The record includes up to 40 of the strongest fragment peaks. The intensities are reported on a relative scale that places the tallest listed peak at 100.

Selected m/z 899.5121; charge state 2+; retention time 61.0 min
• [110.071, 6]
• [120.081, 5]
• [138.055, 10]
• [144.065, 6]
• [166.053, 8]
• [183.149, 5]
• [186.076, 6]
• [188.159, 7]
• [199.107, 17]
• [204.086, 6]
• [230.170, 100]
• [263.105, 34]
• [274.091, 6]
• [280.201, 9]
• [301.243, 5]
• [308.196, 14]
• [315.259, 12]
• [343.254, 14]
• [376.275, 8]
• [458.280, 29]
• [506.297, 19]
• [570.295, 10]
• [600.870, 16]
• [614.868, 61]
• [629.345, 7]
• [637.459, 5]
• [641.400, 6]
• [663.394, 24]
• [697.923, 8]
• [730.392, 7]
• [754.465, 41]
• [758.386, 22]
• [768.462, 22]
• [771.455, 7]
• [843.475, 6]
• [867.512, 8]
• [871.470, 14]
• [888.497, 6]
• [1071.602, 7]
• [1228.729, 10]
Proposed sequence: [TMT6plex]-LDGNEIK[TMT6plex]PPIPM[Oxidation]
Confidence: 0.85
Close rivals: [TMT6plex]-LDGNEIK[TMT6plex]PPIP[Oxidation]M [0.15]
Modifications: a TMT 6/10/11-plex tag on the N-terminus, a TMT 6/10/11-plex tag on K7 and oxidation on M12
Error: -0.9 ppm
Explained intensity: 72%
Bond coverage: 9 of 11
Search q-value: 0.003
Protein: Keratocan (KERA, O60938)
Measured neutral mass: 1797.010 Da
Cleavage: one end was not made by the enzyme
Residues whose order the peaks leave open: G3-N4, P9-I10
Annotated peaks, assuming the first: {"y1": 166.053, "y2": 263.105, "y5": 570.295, "b1": 343.254, "b2": 458.280, "b4": 629.345, "b5": 758.386, "b6": 871.470, "b7": 1228.729, "b7 2+": 614.868, "b8 2+": 663.394, "b10 2+": 768.462, "y2-CH4SO": 199.107, "y5-CH4SO": 506.297, "a1": 315.259, "a5": 730.392, "a6": 843.475, "precursor-CH4SO 2+": 867.512, "PPI internal": 308.196, "intact tag": 230.170}

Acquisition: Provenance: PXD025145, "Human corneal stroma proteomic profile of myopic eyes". Sampled organism(s): Homo sapiens. Cross-sectional case-control study comparing the corneal stroma proteome of eyes with low versus high myopia, using lenticules removed during small incision lenticule extraction surgery. Nine eyes per group were pooled into three mixtures per group, labelled with TMT and analysed together in one multiplex split into fractions; key proteins were validated by PRM. Sample details: run type: fraction series; material: corneal stroma tissue (surgical lenticule); clinical group: myopia; tmt channels: low myopia (3 pools) and high myopia (3 pools); fraction: fraction 8. Proteins were subjected to digestion with trypsin. Acquired on Q Exactive with HCD.